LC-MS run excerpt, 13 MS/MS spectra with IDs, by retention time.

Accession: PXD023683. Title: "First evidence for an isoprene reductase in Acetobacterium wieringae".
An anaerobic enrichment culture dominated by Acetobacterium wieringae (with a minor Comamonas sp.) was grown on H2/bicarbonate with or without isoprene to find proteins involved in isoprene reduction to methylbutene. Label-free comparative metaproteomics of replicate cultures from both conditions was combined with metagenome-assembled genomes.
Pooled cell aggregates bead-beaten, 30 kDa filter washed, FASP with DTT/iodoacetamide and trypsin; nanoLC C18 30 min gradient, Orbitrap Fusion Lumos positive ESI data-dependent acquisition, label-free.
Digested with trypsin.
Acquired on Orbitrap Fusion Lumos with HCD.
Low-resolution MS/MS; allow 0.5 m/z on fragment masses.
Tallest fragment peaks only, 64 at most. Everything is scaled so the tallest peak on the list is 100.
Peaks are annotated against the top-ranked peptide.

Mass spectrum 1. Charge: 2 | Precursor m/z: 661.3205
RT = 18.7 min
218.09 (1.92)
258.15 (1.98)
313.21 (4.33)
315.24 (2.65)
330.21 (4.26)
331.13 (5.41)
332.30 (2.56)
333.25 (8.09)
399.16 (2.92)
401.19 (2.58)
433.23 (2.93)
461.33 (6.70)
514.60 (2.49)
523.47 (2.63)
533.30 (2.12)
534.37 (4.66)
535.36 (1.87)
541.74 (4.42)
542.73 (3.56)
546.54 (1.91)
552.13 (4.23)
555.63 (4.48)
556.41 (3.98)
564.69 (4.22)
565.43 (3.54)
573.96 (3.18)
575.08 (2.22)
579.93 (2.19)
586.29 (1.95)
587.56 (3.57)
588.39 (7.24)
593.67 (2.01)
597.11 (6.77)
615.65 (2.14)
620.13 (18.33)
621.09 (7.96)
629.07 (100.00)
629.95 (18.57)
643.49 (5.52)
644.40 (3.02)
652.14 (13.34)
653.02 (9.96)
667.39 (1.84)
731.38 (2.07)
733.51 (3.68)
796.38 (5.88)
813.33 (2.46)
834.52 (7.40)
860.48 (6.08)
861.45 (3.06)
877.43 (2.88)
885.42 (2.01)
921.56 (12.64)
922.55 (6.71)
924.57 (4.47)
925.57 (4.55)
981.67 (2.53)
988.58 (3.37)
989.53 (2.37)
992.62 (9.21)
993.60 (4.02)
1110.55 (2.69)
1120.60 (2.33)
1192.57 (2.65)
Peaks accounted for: 433.23 (y4); 534.37 (y5); 733.51 (y7); 834.52 (y8); 921.56 (y9); 461.33 (y9++); 992.62 (y10); 1120.60 (y11); 330.21 (b3); 401.19 (b4); 315.24 (y3-NH3); 313.21 (b3-NH3); 652.14 (prec-H2O++); 535.36 (y5 13C); 922.55 (y9 13C); 993.60 (y10 13C)
Putative peptide: NSQASTAQTTNAK
P(correct): 99%
Other candidates: none in contention
Calculated monoisotopic mass: 1320.6270 Da
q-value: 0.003

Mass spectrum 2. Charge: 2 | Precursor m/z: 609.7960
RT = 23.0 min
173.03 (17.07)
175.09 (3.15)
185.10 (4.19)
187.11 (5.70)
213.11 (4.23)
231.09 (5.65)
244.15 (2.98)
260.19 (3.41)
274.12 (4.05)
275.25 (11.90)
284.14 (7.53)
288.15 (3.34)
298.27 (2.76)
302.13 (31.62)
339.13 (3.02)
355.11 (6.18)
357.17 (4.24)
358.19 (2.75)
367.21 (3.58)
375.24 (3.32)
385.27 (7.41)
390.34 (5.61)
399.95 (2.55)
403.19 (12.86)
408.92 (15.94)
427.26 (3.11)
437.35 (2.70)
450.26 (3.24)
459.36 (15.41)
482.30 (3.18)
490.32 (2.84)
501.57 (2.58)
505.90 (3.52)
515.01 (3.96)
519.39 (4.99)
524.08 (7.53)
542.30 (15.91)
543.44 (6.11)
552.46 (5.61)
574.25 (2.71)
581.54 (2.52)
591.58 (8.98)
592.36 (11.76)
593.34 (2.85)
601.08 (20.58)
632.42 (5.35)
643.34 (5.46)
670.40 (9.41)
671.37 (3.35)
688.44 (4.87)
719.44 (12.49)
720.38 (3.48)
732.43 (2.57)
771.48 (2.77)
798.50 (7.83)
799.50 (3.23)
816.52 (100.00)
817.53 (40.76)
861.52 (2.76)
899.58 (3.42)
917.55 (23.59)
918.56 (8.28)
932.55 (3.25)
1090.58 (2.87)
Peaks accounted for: 275.25 (y2); 390.34 (y3); 519.39 (y4); 632.42 (y5); 719.44 (y6); 816.52 (y7); 408.92 (y7++); 917.55 (y8); 459.36 (y8++); 173.03 (b2); 302.13 (b3); 403.19 (b4); 798.50 (y7-H2O); 899.58 (y8-H2O); 284.14 (b3-H2O); 385.27 (b4-H2O); 482.30 (b5-H2O); 274.12 (a3); 375.24 (a4); 601.08 (prec-H2O++); 720.38 (y6 13C); 817.53 (y7 13C); 918.56 (y8 13C)
Putative peptide: DGETPSLEDKK
P(correct): 99%
Other candidates: none in contention
Calculated monoisotopic mass: 1217.5776 Da
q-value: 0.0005

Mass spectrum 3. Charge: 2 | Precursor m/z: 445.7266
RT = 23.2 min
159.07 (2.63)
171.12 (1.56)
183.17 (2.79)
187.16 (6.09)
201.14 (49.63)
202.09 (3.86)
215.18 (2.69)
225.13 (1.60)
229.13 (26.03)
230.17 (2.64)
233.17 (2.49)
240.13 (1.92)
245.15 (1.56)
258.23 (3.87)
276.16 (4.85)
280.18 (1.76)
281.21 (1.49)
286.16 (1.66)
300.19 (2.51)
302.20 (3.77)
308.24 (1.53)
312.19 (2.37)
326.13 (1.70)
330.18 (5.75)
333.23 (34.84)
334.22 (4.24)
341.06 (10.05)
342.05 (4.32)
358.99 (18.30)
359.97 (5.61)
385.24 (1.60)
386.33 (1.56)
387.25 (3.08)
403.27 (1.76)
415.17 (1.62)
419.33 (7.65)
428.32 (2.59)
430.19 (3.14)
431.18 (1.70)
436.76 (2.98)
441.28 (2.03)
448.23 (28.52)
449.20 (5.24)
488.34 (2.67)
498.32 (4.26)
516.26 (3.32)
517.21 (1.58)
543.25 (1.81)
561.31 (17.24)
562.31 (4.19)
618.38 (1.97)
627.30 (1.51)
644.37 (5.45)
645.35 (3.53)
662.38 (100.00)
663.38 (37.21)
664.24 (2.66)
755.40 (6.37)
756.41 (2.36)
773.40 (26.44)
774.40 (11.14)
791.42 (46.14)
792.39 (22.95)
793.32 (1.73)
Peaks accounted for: 276.16 (y2); 333.23 (y3); 448.23 (y4); 561.31 (y5); 662.38 (y6); 791.42 (y7); 229.13 (b2); 330.18 (b3); 258.23 (y2-H2O); 430.19 (y4-H2O); 644.37 (y6-H2O); 773.40 (y7-H2O); 312.19 (b3-H2O); 201.14 (a2); 302.20 (a3); 436.76 (prec-H2O++); 449.20 (y4 13C); 562.31 (y5 13C); 663.38 (y6 13C); 792.39 (y7 13C)
Putative peptide: VETLDGEK
P(correct): 99%
Other candidates: none in contention
Calculated monoisotopic mass: 889.4393 Da
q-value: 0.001

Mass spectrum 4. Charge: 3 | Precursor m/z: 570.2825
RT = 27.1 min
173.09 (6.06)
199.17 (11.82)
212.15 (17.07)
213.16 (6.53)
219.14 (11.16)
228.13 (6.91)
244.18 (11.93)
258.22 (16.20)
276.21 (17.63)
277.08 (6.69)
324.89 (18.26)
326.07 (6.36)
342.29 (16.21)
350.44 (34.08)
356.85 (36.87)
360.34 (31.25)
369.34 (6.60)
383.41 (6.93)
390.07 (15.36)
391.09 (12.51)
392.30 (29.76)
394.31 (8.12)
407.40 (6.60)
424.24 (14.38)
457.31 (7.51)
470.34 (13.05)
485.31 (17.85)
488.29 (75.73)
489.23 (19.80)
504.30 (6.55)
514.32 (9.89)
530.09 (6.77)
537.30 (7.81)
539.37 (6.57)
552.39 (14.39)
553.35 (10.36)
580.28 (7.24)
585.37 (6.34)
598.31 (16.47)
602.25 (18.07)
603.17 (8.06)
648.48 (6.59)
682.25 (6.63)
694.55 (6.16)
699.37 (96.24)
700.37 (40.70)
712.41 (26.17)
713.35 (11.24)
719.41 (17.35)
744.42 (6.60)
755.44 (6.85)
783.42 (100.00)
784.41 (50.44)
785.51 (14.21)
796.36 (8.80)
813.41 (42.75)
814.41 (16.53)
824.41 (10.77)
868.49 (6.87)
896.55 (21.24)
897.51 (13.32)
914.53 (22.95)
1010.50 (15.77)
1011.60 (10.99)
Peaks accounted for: 276.21 (y2); 488.29 (y4); 602.25 (y5); 699.37 (y6); 350.44 (y6++); 813.41 (y7); 407.40 (y7++); 485.31 (b4); 598.31 (b5); 712.41 (b6); 356.85 (b6++); 783.42 (b7); 392.30 (b7++); 896.55 (b8); 1010.50 (b9); 258.22 (y2-H2O); 470.34 (y4-H2O); 585.37 (y5-NH3); 682.25 (y6-NH3); 796.36 (y7-NH3); 580.28 (b5-H2O); 383.41 (b7-H2O++); 219.14 (a2); 457.31 (a4); 489.23 (y4 13C); 603.17 (y5 13C); 700.37 (y6 13C); 713.35 (b6 13C); 784.41 (b7 13C); 814.41 (y7 13C); 897.51 (b8 13C); 1011.60 (b9 13C)
Putative peptide: M(ox)VTHINALNPNPDEK
P(correct): 99%
Other candidates: none in contention
Calculated monoisotopic mass: 1707.8250 Da
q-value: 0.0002

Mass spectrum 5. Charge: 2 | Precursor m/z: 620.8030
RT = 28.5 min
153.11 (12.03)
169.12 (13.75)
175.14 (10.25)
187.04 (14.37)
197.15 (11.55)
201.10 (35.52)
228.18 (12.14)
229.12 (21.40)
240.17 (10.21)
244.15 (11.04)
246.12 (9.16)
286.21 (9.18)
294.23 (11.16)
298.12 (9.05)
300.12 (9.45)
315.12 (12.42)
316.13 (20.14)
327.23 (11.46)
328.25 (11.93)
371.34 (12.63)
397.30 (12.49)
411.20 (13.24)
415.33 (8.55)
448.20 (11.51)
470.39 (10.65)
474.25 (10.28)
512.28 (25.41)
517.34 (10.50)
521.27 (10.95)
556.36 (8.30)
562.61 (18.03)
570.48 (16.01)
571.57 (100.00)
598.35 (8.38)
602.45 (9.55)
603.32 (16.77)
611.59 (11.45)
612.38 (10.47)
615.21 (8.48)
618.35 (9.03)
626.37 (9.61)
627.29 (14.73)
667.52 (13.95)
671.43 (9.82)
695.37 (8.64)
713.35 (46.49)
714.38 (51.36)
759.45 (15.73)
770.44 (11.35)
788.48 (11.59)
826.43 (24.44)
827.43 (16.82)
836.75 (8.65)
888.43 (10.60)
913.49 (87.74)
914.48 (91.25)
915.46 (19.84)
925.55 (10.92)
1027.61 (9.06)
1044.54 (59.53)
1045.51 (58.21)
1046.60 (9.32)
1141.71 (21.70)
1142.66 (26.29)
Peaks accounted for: 175.14 (y1); 512.28 (y4); 626.37 (y5); 713.35 (y6); 826.43 (y7); 913.49 (y8); 1044.54 (y9); 1141.71 (y10); 571.57 (y10++); 197.15 (b2); 328.25 (b3); 415.33 (b4); 615.21 (b6); 244.15 (y2-H2O); 695.37 (y6-H2O); 397.30 (b4-H2O); 169.12 (a2); 300.12 (a3); 788.48 (a8); 827.43 (y7 13C)
Putative peptide: VPMSISNSYSR
P(correct): 99%
Other candidates: none in contention
Calculated monoisotopic mass: 1239.5918 Da
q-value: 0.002

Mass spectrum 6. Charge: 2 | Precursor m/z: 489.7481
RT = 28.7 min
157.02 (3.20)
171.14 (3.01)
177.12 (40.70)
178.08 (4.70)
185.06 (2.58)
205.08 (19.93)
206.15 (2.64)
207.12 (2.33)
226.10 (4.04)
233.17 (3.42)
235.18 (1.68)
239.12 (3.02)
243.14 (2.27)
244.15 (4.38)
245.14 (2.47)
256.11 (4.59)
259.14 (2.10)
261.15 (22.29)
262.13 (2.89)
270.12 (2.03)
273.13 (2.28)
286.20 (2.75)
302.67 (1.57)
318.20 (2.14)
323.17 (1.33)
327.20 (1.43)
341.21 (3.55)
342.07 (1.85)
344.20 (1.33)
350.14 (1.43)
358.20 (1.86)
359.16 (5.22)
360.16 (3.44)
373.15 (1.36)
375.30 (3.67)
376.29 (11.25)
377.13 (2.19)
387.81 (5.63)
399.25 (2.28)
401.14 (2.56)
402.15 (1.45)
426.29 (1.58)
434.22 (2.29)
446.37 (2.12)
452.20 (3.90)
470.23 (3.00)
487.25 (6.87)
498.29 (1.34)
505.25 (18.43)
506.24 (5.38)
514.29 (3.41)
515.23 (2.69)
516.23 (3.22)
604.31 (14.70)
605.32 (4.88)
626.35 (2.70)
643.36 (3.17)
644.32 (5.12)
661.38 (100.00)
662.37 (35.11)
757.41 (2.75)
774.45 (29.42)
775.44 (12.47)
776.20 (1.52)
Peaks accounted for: 261.15 (y2); 376.29 (y3); 505.25 (y4); 604.31 (y5); 661.38 (y6); 774.45 (y7); 205.08 (b2); 318.20 (b3); 375.30 (b4); 243.14 (y2-H2O); 359.16 (y3-NH3); 487.25 (y4-H2O); 643.36 (y6-H2O); 644.32 (y6-NH3); 757.41 (y7-NH3); 177.12 (a2); 377.13 (y3 13C); 506.24 (y4 13C); 605.32 (y5 13C); 662.37 (y6 13C); 775.44 (y7 13C)
Putative peptide: GFIGVEDNK
P(correct): 99%
Other candidates: none in contention
Calculated monoisotopic mass: 977.4818 Da
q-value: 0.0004

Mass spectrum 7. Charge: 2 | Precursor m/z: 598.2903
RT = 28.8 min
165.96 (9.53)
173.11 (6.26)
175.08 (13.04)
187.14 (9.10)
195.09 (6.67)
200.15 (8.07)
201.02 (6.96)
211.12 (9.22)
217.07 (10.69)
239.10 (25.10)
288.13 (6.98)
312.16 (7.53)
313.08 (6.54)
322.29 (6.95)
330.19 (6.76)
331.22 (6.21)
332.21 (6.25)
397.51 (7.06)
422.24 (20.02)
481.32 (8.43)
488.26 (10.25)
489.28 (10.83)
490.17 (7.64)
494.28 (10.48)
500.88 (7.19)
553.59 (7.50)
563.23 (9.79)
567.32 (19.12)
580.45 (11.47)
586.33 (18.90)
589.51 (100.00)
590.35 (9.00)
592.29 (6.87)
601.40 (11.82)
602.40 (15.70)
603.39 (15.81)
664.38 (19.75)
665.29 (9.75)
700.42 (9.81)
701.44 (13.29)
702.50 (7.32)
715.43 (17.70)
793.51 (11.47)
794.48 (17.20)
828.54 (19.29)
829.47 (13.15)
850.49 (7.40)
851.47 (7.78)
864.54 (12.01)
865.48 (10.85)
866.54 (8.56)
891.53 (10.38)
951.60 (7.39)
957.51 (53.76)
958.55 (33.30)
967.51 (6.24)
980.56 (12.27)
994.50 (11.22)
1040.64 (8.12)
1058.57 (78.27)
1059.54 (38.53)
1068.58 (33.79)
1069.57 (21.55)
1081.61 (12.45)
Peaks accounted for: 175.08 (y1); 322.29 (y2); 586.33 (y4); 715.43 (y5); 828.54 (y6); 957.51 (y7); 1058.57 (y8); 239.10 (b2); 481.32 (b4); 1040.64 (y8-H2O); 592.29 (b5-H2O); 211.12 (a2); 589.51 (prec-H2O++); 829.47 (y6 13C); 958.55 (y7 13C); 1059.54 (y8 13C)
Putative peptide: HTEIEYTFR
P(correct): 99%
Other candidates: none in contention
Calculated monoisotopic mass: 1194.5669 Da
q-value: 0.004

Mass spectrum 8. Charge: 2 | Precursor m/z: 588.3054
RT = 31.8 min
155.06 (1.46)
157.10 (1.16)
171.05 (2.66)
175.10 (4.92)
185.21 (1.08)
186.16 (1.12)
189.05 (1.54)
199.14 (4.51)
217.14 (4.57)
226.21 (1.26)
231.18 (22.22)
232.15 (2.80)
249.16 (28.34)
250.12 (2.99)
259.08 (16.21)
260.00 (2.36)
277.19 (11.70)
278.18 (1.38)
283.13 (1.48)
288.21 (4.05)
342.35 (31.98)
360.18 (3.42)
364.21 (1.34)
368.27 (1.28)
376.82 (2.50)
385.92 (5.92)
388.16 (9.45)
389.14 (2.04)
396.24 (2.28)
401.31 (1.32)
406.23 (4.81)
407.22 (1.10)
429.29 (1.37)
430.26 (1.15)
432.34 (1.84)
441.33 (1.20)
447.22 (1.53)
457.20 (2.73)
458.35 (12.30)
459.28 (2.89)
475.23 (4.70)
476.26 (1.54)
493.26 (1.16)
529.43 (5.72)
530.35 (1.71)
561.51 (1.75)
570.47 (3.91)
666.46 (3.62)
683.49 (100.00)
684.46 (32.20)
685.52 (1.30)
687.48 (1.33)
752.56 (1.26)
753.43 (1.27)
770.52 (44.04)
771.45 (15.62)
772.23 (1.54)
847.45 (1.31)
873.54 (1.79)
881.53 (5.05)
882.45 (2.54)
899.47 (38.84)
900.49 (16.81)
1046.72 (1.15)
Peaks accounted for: 175.10 (y1); 288.21 (y2); 458.35 (y4); 529.43 (y5); 683.49 (y7); 342.35 (y7++); 770.52 (y8); 385.92 (y8++); 899.47 (y9); 277.19 (b2); 406.23 (b3); 666.46 (y7-NH3); 376.82 (y8-H2O++); 881.53 (y9-H2O); 259.08 (b2-H2O); 388.16 (b3-H2O); 475.23 (b4-H2O); 249.16 (a2); 389.14 (b3-H2O 13C); 407.22 (b3 13C); 459.28 (y4 13C); 476.26 (b4-H2O 13C); 530.35 (y5 13C); 684.46 (y7 13C); 771.45 (y8 13C); 900.49 (y9 13C)
Putative peptide: EFESPGAGIIR
P(correct): 99%
Other candidates: none in contention
Calculated monoisotopic mass: 1174.5982 Da
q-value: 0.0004

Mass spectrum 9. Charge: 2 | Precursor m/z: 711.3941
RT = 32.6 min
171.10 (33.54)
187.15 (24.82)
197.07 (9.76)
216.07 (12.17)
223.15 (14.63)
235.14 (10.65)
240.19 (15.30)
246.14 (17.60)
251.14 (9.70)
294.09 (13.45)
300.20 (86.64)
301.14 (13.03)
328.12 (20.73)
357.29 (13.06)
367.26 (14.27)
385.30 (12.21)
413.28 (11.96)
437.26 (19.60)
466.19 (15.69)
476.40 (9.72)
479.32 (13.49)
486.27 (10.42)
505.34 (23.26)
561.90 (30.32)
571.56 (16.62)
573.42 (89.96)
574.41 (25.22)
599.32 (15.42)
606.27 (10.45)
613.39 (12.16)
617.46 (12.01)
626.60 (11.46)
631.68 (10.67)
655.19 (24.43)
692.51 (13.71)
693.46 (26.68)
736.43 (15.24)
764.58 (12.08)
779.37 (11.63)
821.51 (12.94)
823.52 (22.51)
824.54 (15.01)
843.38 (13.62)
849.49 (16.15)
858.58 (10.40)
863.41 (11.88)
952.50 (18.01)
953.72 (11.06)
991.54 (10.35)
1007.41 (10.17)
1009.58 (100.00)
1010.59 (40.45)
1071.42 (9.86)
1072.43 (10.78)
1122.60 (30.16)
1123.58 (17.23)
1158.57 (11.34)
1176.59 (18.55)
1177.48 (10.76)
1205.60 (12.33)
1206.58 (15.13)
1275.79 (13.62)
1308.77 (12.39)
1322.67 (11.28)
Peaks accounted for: 246.14 (y2); 476.40 (y4); 573.42 (y5); 823.52 (y7); 952.50 (y8); 1009.58 (y9); 505.34 (y9++); 1122.60 (y10); 561.90 (y10++); 626.60 (y11++); 1308.77 (y12); 171.10 (b2); 300.20 (b3); 413.28 (b4); 599.32 (b6); 849.49 (b8); 1176.59 (b11); 1275.79 (b12); 991.54 (y9-H2O); 1158.57 (b11-H2O); 385.30 (a4); 821.51 (a8); 574.41 (y5 13C); 824.54 (y7 13C); 1010.59 (y9 13C); 1123.58 (y10 13C); 1177.48 (b11 13C)
Putative peptide: LGEIGEIHPMVVK
P(correct): 99%
Other candidates: none in contention
Calculated monoisotopic mass: 1420.7748 Da
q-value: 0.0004

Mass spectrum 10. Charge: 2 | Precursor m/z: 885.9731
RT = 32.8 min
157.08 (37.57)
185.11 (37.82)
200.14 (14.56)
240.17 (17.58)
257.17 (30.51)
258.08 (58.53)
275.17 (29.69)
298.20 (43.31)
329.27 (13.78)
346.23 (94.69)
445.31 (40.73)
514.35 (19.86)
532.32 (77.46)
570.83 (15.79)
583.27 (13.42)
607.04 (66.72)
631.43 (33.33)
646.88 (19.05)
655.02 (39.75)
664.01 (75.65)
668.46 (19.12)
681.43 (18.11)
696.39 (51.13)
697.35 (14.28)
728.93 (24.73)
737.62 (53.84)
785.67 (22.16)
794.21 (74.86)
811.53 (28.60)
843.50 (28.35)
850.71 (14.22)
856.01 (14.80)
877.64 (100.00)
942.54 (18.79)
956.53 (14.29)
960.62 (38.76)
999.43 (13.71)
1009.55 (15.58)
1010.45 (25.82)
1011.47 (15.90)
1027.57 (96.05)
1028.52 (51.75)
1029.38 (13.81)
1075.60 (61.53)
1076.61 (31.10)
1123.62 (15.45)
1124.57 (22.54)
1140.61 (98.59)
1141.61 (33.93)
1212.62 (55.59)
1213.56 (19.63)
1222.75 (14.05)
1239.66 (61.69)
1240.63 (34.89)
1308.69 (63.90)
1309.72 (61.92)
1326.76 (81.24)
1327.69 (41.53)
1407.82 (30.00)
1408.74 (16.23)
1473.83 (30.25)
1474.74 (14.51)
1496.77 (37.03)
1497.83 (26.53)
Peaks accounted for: 275.17 (y2); 346.23 (y3); 532.32 (y5); 631.43 (y6); 960.62 (y9); 1075.60 (y10); 1212.62 (y11); 607.04 (y11++); 1326.76 (y12); 1473.83 (y13); 737.62 (y13++); 794.21 (y14++); 850.71 (y15++); 185.11 (b2); 298.20 (b3); 696.39 (b6); 811.53 (b7); 1027.57 (b9); 1140.61 (b10); 570.83 (b10++); 1239.66 (b11); 1496.77 (b14); 257.17 (y2-H2O); 329.27 (y3-NH3); 942.54 (y9-H2O); 1009.55 (b9-H2O); 1010.45 (b9-NH3); 1123.62 (b10-NH3); 1308.69 (b12-H2O); 157.08 (a2); 668.46 (a6); 445.31 (y4 or b4); 514.35 (y5-H2O or b9++); 664.01 (y12++ or b12++); 697.35 (b6 13C); 1011.47 (b9-NH3 13C); 1028.52 (b9 13C); 1076.61 (y10 13C); 1141.61 (b10 13C); 1213.56 (y11 13C); 1240.63 (b11 13C); 1309.72 (b12-H2O 13C); 1327.69 (y12 13C); 1474.74 (y13 13C); 1497.83 (b14 13C)
Putative peptide: AILFNHDSEIVSVAQK
P(correct): 99%
Other candidates: none in contention
Calculated monoisotopic mass: 1769.9312 Da
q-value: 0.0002

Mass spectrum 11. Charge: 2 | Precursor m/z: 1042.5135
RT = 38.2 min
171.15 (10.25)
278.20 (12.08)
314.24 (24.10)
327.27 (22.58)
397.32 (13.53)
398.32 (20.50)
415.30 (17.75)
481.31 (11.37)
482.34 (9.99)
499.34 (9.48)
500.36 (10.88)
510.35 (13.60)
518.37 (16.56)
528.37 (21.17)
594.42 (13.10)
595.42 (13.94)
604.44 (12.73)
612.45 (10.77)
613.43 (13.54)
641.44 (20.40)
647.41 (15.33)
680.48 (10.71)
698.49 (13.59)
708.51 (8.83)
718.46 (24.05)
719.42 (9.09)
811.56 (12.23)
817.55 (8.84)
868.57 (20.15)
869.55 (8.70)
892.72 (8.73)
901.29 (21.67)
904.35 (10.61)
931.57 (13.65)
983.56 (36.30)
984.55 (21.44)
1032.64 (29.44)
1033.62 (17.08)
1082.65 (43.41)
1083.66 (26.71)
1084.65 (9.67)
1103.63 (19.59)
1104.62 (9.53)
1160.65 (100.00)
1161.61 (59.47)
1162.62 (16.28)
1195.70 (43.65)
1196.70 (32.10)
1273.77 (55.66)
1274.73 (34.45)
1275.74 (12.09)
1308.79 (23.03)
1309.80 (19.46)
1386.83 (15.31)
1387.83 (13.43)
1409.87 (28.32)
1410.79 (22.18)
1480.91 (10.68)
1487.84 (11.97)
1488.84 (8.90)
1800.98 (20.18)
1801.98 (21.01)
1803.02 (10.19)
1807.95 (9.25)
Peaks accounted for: 604.44 (y5); 868.57 (y7); 983.56 (y8); 1082.65 (y9); 1195.70 (y10); 1308.79 (y11); 1409.87 (y12); 1480.91 (y13); 904.35 (y16++); 278.20 (b2); 647.41 (a6); 869.55 (y7 13C); 1196.70 (y10 13C); 1309.80 (y11 13C); 1410.79 (y12 13C)
Putative peptide: YNPDNATLLVDTYNTLEK
P(correct): 99%
Other candidates: none in contention
Calculated monoisotopic mass: 2083.0110 Da
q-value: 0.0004

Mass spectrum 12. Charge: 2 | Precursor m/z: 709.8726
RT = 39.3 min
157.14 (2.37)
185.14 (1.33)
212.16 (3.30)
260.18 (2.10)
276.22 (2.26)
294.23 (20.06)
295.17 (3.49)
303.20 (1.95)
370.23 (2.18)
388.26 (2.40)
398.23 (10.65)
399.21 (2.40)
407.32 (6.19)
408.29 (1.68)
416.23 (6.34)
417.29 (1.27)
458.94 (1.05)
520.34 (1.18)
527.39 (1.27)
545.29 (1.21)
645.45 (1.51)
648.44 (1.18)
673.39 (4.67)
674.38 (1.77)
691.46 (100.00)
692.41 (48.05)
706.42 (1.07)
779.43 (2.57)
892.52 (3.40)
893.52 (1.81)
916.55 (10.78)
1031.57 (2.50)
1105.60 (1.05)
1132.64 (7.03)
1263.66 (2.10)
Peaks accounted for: 303.20 (y3); 779.43 (y7); 892.52 (y8); 185.14 (b2); 157.14 (a2); 893.52 (y8 13C)
Putative peptide: AIENVIMMDVVGK
P(correct): 90%
Other candidates: none in contention
Calculated monoisotopic mass: 1417.7309 Da
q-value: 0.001

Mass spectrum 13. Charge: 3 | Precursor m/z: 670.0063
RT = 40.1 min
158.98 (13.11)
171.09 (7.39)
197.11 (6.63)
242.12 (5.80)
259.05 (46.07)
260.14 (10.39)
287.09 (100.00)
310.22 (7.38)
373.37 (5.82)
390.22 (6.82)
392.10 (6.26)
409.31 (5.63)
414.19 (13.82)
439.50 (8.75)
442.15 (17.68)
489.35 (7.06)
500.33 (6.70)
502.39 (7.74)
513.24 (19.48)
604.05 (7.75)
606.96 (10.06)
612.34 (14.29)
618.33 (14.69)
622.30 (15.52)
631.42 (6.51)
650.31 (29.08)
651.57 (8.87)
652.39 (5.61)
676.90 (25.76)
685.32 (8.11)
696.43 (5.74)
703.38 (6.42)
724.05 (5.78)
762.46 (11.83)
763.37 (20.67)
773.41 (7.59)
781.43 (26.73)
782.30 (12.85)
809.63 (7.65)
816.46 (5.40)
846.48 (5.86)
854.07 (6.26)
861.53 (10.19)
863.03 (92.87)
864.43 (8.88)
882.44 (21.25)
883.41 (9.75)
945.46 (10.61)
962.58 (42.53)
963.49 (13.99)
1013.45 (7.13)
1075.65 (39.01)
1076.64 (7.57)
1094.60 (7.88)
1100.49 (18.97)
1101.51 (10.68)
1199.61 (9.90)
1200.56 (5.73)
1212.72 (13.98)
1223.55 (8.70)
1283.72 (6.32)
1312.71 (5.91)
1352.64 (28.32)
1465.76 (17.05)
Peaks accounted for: 618.33 (y5); 781.43 (y6); 882.44 (y7); 1013.45 (y8); 1100.49 (y9); 1199.61 (y10); 1312.71 (y11); 171.09 (b2); 500.33 (b5); 696.43 (b7); 809.63 (b8); 763.37 (y6-H2O); 864.43 (y7-H2O); 782.30 (y6 13C); 883.41 (y7 13C); 1101.51 (y9 13C); 1200.56 (y10 13C)
Putative peptide: AVSELPVIVSMTYEENAR
P(correct): 90%
Other candidates: none in contention
Calculated monoisotopic mass: 2006.9983 Da
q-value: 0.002